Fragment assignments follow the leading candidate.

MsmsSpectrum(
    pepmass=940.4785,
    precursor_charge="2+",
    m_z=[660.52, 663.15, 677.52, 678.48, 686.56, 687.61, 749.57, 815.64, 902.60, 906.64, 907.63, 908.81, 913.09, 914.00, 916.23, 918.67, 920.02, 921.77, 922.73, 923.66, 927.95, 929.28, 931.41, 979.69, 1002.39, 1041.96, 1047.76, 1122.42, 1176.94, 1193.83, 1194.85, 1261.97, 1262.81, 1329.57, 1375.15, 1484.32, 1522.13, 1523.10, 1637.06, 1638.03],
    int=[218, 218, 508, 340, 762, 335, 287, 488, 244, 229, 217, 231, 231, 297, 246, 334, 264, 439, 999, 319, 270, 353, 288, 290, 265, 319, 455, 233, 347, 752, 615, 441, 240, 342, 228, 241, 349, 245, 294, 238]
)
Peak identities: 815.64 -> b8-H2O, 1047.76 -> y9, 1261.97 -> y11, 1522.13 -> y13, 1637.06 -> b15, 749.57 -> y6, 1523.10 -> y13 isotope, 1262.81 -> y11 isotope, 1638.03 -> b15 isotope, 1375.15 -> y12 or b13
Matches: {"N(+0.98)GSVFLTLNALNEFDPK": 0.30, "another sequence or form": 0.70}
Precursor neutral mass: 1878.942 Da

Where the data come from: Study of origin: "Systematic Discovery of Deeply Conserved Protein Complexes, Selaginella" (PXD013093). Species: Selaginella moellendorffii. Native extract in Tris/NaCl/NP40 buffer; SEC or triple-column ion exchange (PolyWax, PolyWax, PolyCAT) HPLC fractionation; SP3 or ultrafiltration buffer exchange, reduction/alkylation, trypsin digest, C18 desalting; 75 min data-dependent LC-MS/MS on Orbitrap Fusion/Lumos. Sample details: run type: fraction series; material: green tissue; extract: native protein extract, size exclusion chromatography; fraction: SEC fraction 12. The proteins had been digested by trypsin. The peptides were measured on Orbitrap Fusion Lumos. MS2 resolution: low (0.5 m/z tolerance).